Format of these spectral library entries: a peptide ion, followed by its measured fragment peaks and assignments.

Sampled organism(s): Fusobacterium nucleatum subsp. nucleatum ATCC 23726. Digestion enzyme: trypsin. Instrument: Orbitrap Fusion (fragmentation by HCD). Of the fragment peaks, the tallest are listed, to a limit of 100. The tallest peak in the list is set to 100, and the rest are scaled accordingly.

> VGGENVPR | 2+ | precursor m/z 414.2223
(102.0549 6) <immonium E>|(104.0528 2)|(110.0713 12)|(112.0870 3) <immonium R-NH3>|(115.0502 4) <internal-GG>|(115.0866 2)
(120.0807 1)|(129.1023 27) <a2>|(130.0502 2)|(130.0863 10)|(136.0757 5)|(140.0819 3)
(141.0658 2)|(141.1026 1)|(147.1128 9)|(149.1696 2)|(149.1751 3)|(149.1846 1)
(149.1894 1)|(157.0606 2)|(157.0972 17) <b2>|(157.1087 2) <y1-H2O>|(157.1337 11)|(158.0926 3) <y1-NH3>
(159.0765 4) <internal-GE-CO>|(166.0617 1)|(167.0931 1)|(169.0973 3)|(171.0765 1)|(173.4535 5)
(175.1190 14) <y1>|(181.0975 2)|(185.1284 2)|(186.1238 4) <a3>|(187.0715 7) <internal-GE>|(209.0925 2)
(212.1395 3)|(214.1188 7) <b3>|(216.0984 1) <internal-EN-CO>|(225.0987 2)|(226.0826 3) <internal-EN-H2O>|(226.1188 3)
(227.1029 1)|(230.1506 1)|(237.1234 1)|(240.1348 2)|(244.0932 8) <internal-EN>|(244.1294 2)
(246.1823 1)|(254.1613 2) <y2-H2O>|(255.1456 36) <y2-NH3>|(258.1453 4)|(272.1722 36) <y2>|(275.2078 2)
(276.1556 1)|(280.1299 3)|(283.1045 1) <internal-GEN-H2O>|(297.1561 1)|(298.1406 2)|(301.1147 8) <internal-GEN>
(313.1154 2)|(325.1511 1) <b4-H2O>|(328.2101 2)|(337.1519 1)|(340.1258 2)|(341.1091 2)
(342.1301 1)|(343.1613 2) <b4>|(354.2153 2) <y3-NH3>|(356.2051 3)|(358.1365 9) <internal-GGEN>|(358.1599 1)
(365.1465 2)|(371.2405 8) <y3>|(372.1889 2)|(381.2261 1)|(394.1729 2)|(395.1562 1)
(411.1994 2)|(412.1835 6)|(422.1676 2)|(429.2104 6) <a5>|(435.2104 1)|(439.1908 1) <b5-H2O>
(440.1783 6) <b5-NH3>|(457.2052 5) <b5>|(468.2574 6) <y4-NH3>|(485.2838 32) <y4>|(489.2943 2)|(517.2875 1)
(596.3174 2) <y5-H2O>|(614.3263 7) <y5>|(625.3340 1)|(626.3548 2)|(629.1566 1)|(671.2831 1)
(671.3483 27) <y6>|(710.3592 3) <y7-H2O>|(711.3452 3) <y7-NH3>|(728.3698 100) <y7>
Chance of being right: 0.99

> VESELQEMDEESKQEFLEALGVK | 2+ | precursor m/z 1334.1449
(173.4535 97)|(175.1188 12)|(199.0716 28)|(200.1396 13)|(201.1236 45) <a2>|(215.1395 23)
(217.0821 68)|(225.0985 18)|(225.1235 15)|(228.1346 17)|(229.1185 100) <b2>|(241.0827 12)
(242.1502 43) <internal-ALG>|(243.1343 42)|(244.0926 13)|(245.0773 13)|(246.1817 26) <y2>|(247.0753 12)
(258.1087 48)|(261.1590 12)|(268.1665 16)|(284.1615 14)|(298.1401 34) <b3-H2O>|(303.2033 84) <y3>
(310.1037 12)|(312.1559 22)|(313.2236 16)|(314.1702 12) <internal-LEA>|(316.1508 58) <b3>|(328.1146 34) <internal-ESE-H2O>
(330.1662 68)|(341.2181 16) <internal-ALGV>|(346.1253 40) <internal-ESE>|(353.1821 22) <internal-ELQ-H2O>|(357.1775 17)|(358.1609 12)
(371.1932 44) <internal-ELQ>|(374.1198 14) <internal-DEE>|(389.1487 12) <internal-QEM>|(399.1876 13)|(409.1701 12)|(413.2054 12)
(416.2876 73) <y4>|(420.1883 12)|(427.1830 62) <b4-H2O>|(440.2150 16)|(441.1995 22)|(444.2099 12)
(445.1940 47) <b4>|(458.2274 26)|(459.2099 22) <internal-ESEL>|(461.2400 14) <internal-FLEA>|(470.2631 13)|(487.1507 19)
(487.3245 72) <y5>|(489.1781 13)|(501.2364 13)|(530.2819 21) <a5>|(540.2673 15) <b5-H2O>|(557.2407 12)
(558.2764 35) <b5>|(560.3054 17)|(569.2609 12)|(587.2671 30)|(598.3671 14)|(616.3670 51) <y6>
(622.3580 12) <y11-H2O²⁺>|(662.3685 15)|(686.3357 28) <b6>|(729.4511 28) <y7>|(797.3666 14) <b7-H2O>|(815.3798 27) <b7>
(831.4549 15)|(836.4523 12)|(862.4324 12)|(876.5190 29) <y8>|(956.5270 13)|(977.3891 13)
(992.4764 12)|(1000.4998 16)|(1005.5596 28) <y9>|(1047.4963 14)|(1113.5900 23)|(1133.6206 31) <y10>
(1177.5894 16)|(1199.6658 47)|(1261.7185 20) <y11>|(1300.7085 15)|(1348.7456 24) <y12>|(1358.7472 13)
(1413.8083 14)|(1477.7921 19) <y13>|(1479.8042 13)|(1533.7556 12)|(1599.8970 88)|(1606.8359 15) <y14>
(1640.9242 12)|(1722.8468 17)|(1852.9005 18) <y16>|(1982.9387 20)
Chance of being right: 0.99

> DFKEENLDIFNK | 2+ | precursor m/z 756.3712
(129.1024 100) <y1-H2O>|(130.0864 16) <y1-NH3>|(136.0759 33)|(140.0708 8)|(147.1130 31) <y1>|(158.0814 4)
(173.4505 8)|(183.1132 6)|(185.0924 10)|(192.1023 13)|(195.0769 15)|(200.1398 24)
(201.0875 5)|(201.1238 4)|(203.1031 7)|(209.0925 6)|(213.0875 24)|(216.0984 10)
(226.1192 16)|(228.1348 16)|(229.1187 4)|(231.0981 11)|(233.1654 9)|(235.1083 33) <a2>
(237.1240 13)|(240.1349 6)|(244.1298 14) <y2-NH3>|(247.1084 4)|(258.1093 8)|(258.1456 4)
(260.1976 15)|(261.1569 32) <y2>|(262.1194 5)|(262.1404 6)|(265.1190 5)|(267.1168 5)
(276.1713 6)|(283.1045 23)|(304.1664 8)|(309.1202 33)|(311.1722 4)|(313.1516 5)
(327.1308 61)|(329.1469 13)|(329.1833 5)|(339.1672 8) <internal-ENL-H2O>|(343.1620 6) <internal-NLD>|(345.1416 26)
(355.1259 6)|(357.1779 4) <internal-ENL>|(364.1513 5)|(373.1882 6) <b3-H2O>|(391.1988 11) <b3>|(393.1816 5)
(395.1941 5)|(396.1895 7)|(407.2665 11)|(408.2254 24) <y3>|(412.2206 14)|(415.1988 5)
(430.2306 6)|(440.2155 17)|(454.1949 4)|(458.2257 6)|(464.2881 40)|(472.2054 5) <internal-ENLD>
(485.2373 5)|(492.2108 7)|(494.2292 14)|(502.2313 8) <b4-H2O>|(520.2421 11) <b4>|(521.3100 12) <y4>
(558.2575 5)|(563.3571 22)|(583.2378 5)|(601.2493 7)|(607.3143 5)|(625.3272 6) <y10²⁺>
(632.3057 8)|(636.3375 7) <y5>|(648.3013 4)|(649.2894 6) <b5>|(674.3903 8)|(685.3550 6)
(691.4160 9)|(729.3445 7)|(765.3844 10)|(820.4589 16)|(836.4211 11)|(863.4629 6) <y7>
(876.4132 5) <b7>|(891.4963 44)|(949.5054 15)|(991.4395 8) <b8>|(992.5121 5) <y8>|(1054.5594 35)
(1104.5295 5) <b9>|(1121.5498 12) <y9>|(1167.6451 4)|(1249.6479 6) <y10>
Chance of being right: 0.99

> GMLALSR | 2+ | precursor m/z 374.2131
(84.0809 5)|(86.0966 76) <immonium L/I>|(86.0993 1)|(96.0445 1)|(102.0915 1)|(104.0530 6) <immonium M>
(112.0871 5) <immonium R-NH3>|(113.0711 100)|(115.0867 4)|(116.0707 5)|(120.0809 5)|(127.0868 11)
(129.1025 16)|(130.0613 7)|(130.0865 17)|(130.0979 1)|(136.0759 3)|(141.0660 3)
(143.1181 2)|(147.1130 29)|(157.1087 2) <y1-H2O>|(157.1338 20) <internal-LA-CO>|(158.0927 17) <y1-NH3>|(159.0919 1)
(161.0746 40) <a2>|(169.1338 7)|(171.1131 2)|(172.0430 2)|(172.1158 3)|(173.1288 4) <internal-LS-CO>
(175.0903 6)|(175.1192 50) <y1>|(184.1085 1)|(185.0926 1)|(185.1288 20) <internal-LA>|(185.1652 8)
(189.0696 19) <b2>|(193.1389 2)|(197.1289 2)|(199.1809 24)|(201.0874 1)|(201.1238 6) <internal-LS>
(202.1078 2)|(202.1190 4)|(203.0853 2)|(203.1031 1)|(206.0928 2)|(210.0878 1)
(213.1602 3)|(216.1347 3)|(217.1374 4)|(220.1295 1)|(226.1557 1)|(227.1143 3)
(227.1759 3)|(228.0984 1)|(233.0958 1)|(235.1447 1)|(242.1870 3)|(244.1412 2) <y2-H2O>
(245.1250 31) <y2-NH3>|(254.1507 1) <internal-ALS-H2O>|(257.1324 2)|(260.1975 14)|(261.0912 2)|(262.1516 13) <y2>
(271.1772 1) <y5-H2O²⁺>|(272.1611 3) <internal-ALS>|(278.1507 1)|(286.1879 2)|(298.2133 2) <internal-LAL>|(302.1541 2) <b3>
(303.2146 1)|(310.1884 1)|(321.1564 4)|(332.1283 2)|(338.1829 2)|(340.1989 3)
(357.2252 3) <y3-H2O>|(358.2094 10) <y3-NH3>|(390.2471 4)|(411.2361 3)|(428.2624 4) <y4-H2O>|(429.2467 4) <y4-NH3>
(437.2517 1)|(446.2729 59) <y4>|(503.3310 2)|(541.3462 3) <y5-H2O>|(542.3326 2) <y5-NH3>|(550.3356 3)
(559.3569 36) <y5>|(574.3682 4)|(649.4034 1)|(703.4105 4)
Chance of being right: 0.85

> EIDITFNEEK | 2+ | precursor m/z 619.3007
(120.0808 13) <immonium F>|(129.0659 10)|(129.1023 60) <y1-H2O>|(130.0863 11) <y1-NH3>|(136.0757 32)|(147.1129 18) <y1>
(149.1707 6)|(149.1761 5)|(155.1180 5)|(157.0972 26)|(157.1339 3)|(159.0918 10)
(170.1176 7)|(173.4506 12)|(175.1190 9)|(183.1130 12)|(185.1287 4)|(185.1649 3)
(187.1441 4)|(197.1287 51)|(199.1807 5)|(200.1395 4)|(201.1236 47) <internal-ID-CO>|(203.1214 5)
(215.1393 100) <a2>|(221.1288 9) <internal-TF-CO>|(225.1237 30) <b2-H2O>|(226.0821 3) <internal-NE-H2O>|(229.1186 24) <internal-ID>|(231.1137 5) <internal-TF-H2O>
(233.1653 4)|(234.1452 4)|(240.1346 5)|(243.1343 6) <b2>|(244.0932 15) <internal-NE>|(245.0778 3)
(246.1813 4)|(247.0753 5)|(249.1238 22) <internal-TF>|(249.1603 7)|(258.1454 16) <y2-H2O>|(260.1973 4)
(261.1598 3)|(262.1193 6) <internal-FN>|(276.1559 15) <y2>|(277.1187 7)|(286.1403 17)|(305.1825 3)
(312.1560 11)|(330.1668 12) <a3>|(340.1511 22) <b3-H2O>|(344.1459 5)|(347.2301 5)|(358.1615 8) <b3>
(360.2295 4)|(362.1354 5)|(363.1673 8) <internal-TFN>|(373.1361 8) <internal-NEE>|(385.2076 3)|(387.1883 19) <y3-H2O>
(391.1628 8) <internal-FNE>|(399.7459 5)|(405.1994 10) <y3>|(412.2673 3)|(425.2407 6)|(459.2263 3)
(477.1628 9)|(484.2062 4)|(492.2100 9) <internal-TFNE>|(495.1735 3)|(502.2166 9) <y4-NH3>|(510.2929 8)
(519.2422 29) <y4>|(536.2717 4)|(554.2832 4) <b5-H2O>|(576.2324 3)|(586.4051 8)|(590.2497 3)
(624.3478 3)|(625.3221 9)|(649.2855 5) <y5-NH3>|(660.3026 5)|(666.3111 32) <y5>|(701.4329 5)
(709.3521 5)|(720.3194 4)|(740.3477 14)|(749.3491 4) <y6-H2O>|(750.3340 4) <y6-NH3>|(767.3583 67) <y6>
(798.4847 18)|(823.3954 3)|(839.3802 5)|(853.4316 17)|(880.4437 11) <y7>|(952.4988 5)
(977.4612 3) <y8-H2O>|(995.4698 28) <y8>|(1006.4996 4)|(1081.5410 5)
Chance of being right: 0.99